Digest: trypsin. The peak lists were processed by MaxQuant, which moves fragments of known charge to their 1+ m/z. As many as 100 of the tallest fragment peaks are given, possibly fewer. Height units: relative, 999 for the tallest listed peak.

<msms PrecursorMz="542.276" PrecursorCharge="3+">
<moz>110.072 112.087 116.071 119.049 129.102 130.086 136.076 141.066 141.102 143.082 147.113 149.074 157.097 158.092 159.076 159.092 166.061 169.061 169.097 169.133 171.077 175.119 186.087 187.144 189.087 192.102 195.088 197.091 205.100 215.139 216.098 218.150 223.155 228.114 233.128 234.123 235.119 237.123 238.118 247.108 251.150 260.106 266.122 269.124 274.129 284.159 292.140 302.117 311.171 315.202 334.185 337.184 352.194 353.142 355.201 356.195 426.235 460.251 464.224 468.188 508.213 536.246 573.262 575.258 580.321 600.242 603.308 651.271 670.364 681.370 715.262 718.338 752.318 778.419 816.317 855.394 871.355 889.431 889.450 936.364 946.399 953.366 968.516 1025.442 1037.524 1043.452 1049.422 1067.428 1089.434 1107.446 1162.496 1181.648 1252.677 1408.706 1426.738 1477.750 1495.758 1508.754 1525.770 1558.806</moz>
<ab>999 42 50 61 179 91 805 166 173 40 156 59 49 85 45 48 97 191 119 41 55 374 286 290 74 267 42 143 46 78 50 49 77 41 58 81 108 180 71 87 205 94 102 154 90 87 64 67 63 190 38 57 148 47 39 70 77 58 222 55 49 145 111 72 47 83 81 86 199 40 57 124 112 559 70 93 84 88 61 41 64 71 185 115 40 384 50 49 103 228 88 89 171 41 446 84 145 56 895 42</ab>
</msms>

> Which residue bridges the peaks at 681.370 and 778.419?
Between the peaks lies a gap of 97.049, matching proline (P), for which the residue mass is 97.053.

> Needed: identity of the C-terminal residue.
Lysine (K)

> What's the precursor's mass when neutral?
Applying (m/z − 1.00728) × 3 yields 1623.806 Da.

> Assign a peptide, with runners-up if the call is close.
- ANTLSTMQPTHQPAK	high

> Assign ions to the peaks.
110.072 imm H, 778.419 y7, 186.087 b2, 464.224 int. QPTH, 169.061 b2-NH3, 315.202 y3, 129.102 y1-H2O, 147.113 y1, 269.124 b3-H2O, 130.086 y1-NH3, 158.092 a2, 426.235 y4-NH3, 889.450 y8-NH3, 218.150 y2, 580.321 y5, 681.370 y6, 1037.524 y9

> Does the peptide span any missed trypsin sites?
No missed sites.

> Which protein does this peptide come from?
SFRICE_003679 (SFRICE_003679, A0A2H1V394, Spodoptera frugiperda), residues 636 to 650.

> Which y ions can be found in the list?
y1, y2, y3, y5, y6, y7 and y9.

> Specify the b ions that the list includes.
b2.